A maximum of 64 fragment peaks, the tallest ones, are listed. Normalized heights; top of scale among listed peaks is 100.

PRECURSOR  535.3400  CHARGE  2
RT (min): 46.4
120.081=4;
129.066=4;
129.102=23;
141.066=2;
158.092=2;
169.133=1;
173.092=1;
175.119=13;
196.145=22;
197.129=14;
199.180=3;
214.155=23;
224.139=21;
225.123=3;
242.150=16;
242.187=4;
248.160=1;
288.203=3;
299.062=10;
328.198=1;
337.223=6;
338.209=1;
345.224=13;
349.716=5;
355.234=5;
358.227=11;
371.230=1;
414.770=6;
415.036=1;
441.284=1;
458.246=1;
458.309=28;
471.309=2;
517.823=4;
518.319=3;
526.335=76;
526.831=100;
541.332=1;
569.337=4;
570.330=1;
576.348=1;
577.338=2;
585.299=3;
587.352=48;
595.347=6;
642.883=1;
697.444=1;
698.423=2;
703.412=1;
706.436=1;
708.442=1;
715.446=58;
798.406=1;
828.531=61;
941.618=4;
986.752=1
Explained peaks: y1 +R 175.119 | y2 +L 288.203 | y3 +G 345.224 | y4 +L 458.309 | y5 +E 587.352 | y6 +K 715.446 | y6++ 358.227 | y7 +I 828.531 | y7++ 414.770 | y8 +L 941.618 | y8++ 471.309 | b2 +QL 242.150 | b3 +I 355.234 | y1-NH3 158.092 | y3-NH3 328.198 | y4-NH3 441.284 | y5-H2O 569.337 | y5-NH3 570.330 | y6-NH3 698.423 | y6-NH3++ 349.716 | b2-H2O 224.139 | b2-NH3 225.123 | b3-H2O 337.223 | b3-NH3 338.209 | b5-NH3 595.347 | a2 214.155 | p-H2O++ 526.335 | p-NH3++ 526.831 | int(IK) 242.187 | int(IKE) 371.230
Likeliest peptide: QLIKELGLR - 99%
Molecular formula: C48H88N14O13
Error: -0.1 ppm
Explained intensity: 83%
Cleavages seen: 8 of 8
Observed mass: 1068.665 Da
Order not shown by the fragments: none

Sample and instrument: Source organism: Homo sapiens. Peptide fragmentation: HCD.